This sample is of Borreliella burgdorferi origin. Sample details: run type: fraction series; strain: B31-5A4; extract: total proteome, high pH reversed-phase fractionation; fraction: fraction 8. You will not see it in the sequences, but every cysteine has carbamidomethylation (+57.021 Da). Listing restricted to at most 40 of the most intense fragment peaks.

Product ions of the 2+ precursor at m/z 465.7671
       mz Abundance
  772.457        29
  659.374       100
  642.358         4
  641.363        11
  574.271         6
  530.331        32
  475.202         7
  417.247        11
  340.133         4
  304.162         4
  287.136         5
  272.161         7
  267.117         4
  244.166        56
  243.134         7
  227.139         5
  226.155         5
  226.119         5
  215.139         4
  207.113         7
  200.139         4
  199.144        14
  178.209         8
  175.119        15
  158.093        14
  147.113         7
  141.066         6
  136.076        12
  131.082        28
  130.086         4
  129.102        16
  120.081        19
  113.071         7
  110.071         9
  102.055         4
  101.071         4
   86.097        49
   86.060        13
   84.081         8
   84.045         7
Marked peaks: no assignments
Candidate peptides: unidentified